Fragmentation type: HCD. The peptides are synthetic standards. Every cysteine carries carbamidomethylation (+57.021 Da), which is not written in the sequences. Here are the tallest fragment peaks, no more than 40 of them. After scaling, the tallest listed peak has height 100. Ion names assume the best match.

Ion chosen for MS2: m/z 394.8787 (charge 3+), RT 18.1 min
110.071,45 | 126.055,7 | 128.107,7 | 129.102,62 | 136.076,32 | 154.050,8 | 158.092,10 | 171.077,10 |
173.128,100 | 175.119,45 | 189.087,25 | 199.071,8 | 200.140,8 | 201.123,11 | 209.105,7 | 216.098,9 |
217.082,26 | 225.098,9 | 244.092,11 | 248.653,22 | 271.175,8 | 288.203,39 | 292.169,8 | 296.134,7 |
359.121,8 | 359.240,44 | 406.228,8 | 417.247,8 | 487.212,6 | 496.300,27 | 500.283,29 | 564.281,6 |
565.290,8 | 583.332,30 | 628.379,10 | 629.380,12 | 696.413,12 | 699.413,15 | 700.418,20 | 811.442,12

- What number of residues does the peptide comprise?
  It contains 10 residues.

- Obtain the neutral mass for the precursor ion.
  1181.614 Da, which is the difference m/z − 1.00728 multiplied by 3.

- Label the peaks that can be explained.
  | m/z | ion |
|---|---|
| 175.119 | y1 |
| 288.203 | y2 |
| 359.240 | y3 |
| 496.300 | y4 |
| 248.653 | y4^2+ |
| 583.332 | y5 |
| 292.169 | y5^2+ |
| 696.413 | y6 |
| 811.442 | y7 |
| 406.228 | y7^2+ |
| 487.212 | b4 |
| 158.092 | y1-NH3 |
| 271.175 | y2-NH3 |
| 173.128 | internal LS-CO |
| 201.123 | internal LS |
| 209.105 | internal HA |
| 216.098 | internal NE-CO |
| 225.098 | internal SH |
| 244.092 | internal NE |
| 296.134 | internal SHA |
| 359.121 | internal NED |
| 110.071 | Imm-H |

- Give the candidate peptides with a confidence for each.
  * KNEDLSHALR [confident, 99%]

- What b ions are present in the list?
  b4.

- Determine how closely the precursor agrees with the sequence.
  theoretical_mz=394.8790; error=-0.9 ppm.

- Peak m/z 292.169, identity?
  At m/z 292.169: y5^2+, corresponding to the last 5 residues (SHALR), charge 2+.

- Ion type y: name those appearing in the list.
  y1, y2, y3, y4, y5, y6 and y7.